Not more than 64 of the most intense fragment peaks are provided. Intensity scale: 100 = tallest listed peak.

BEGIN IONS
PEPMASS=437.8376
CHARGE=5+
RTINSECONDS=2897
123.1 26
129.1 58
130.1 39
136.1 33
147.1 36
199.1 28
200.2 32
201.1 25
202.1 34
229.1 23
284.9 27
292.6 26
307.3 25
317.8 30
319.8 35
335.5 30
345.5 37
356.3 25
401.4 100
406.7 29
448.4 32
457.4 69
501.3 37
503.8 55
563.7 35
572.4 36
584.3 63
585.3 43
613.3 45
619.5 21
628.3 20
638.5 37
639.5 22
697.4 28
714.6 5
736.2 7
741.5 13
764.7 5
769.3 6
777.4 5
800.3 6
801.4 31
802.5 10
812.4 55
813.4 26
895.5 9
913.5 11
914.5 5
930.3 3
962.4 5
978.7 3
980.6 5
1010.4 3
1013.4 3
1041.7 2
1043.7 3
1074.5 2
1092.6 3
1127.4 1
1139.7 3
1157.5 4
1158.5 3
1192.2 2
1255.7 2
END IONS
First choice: AQRIDLDTEDNIYHLKIK
ID confidence: 0.99
Chemical formula: C96H157N27O31; Calculated mass: 2184.1539 Da; Mass error: -1.0 ppm; From protein: Oxysterol-binding protein (Osbpl7, A2A716); Protein positions: 108-125; Organism: Mus musculus; Precursor neutral mass: 2184.152 Da; Stretches of unproven order: A1-Q2, I4-D5, N11-I12, L15-I17
Annotation: [(129.1, "y1-H2O"), (136.1, "imm(Y)"), (147.1, "y1"), (200.2, "b2"), (292.6, "b5(2+)"), (319.8, "y5(2+)"), (356.3, "b3"), (401.4, "y6(2+)"), (406.7, "b7(2+)"), (457.4, "b8(2+)"), (501.3, "y4"), (572.4, "y9(2+)"), (584.3, "b5"), (638.5, "y5"), (697.4, "b6"), (801.4, "y6 or y13(2+)"), (812.4, "b7"), (813.4, "b7 iso1"), (895.5, "b8-H2O"), (913.5, "b8"), (1157.5, "b10"), (1158.5, "b10 iso1")]

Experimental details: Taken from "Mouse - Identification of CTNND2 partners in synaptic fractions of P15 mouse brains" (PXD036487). The sample was taken from Mus musculus. Proteins were digested with trypsin. Mass spectrometer Orbitrap Fusion, fragmentation HCD. Low-resolution MS/MS; allow 0.5 m/z on fragment masses.